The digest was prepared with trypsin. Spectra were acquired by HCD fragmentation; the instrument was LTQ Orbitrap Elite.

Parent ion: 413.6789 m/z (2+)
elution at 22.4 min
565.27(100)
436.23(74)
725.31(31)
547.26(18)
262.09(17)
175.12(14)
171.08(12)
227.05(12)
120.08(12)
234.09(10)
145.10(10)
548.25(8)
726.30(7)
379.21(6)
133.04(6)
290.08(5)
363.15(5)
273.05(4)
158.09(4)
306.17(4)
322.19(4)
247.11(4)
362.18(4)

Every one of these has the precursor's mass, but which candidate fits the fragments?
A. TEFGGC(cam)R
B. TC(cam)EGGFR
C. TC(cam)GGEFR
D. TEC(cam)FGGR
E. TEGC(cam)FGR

(B)
Matched ions (b and y): 3 for A, 8 for B, 6 for C, 4 for D and 4 for E.

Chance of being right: 99%
Assignments: 120.08: immonium F, 133.04: immonium C(cam), 158.09: y1-NH3+, 175.12: y1+, 234.09: a2+, 262.09: b2+, 290.08: int C(cam)E, 322.19: y2+, 362.18: y3-NH3+, 363.15: y6++, 379.21: y3+, 436.23: y4+, 547.26: y5-H2O+, 548.25: y5-NH3+, 565.27: y5+, 725.31: y6+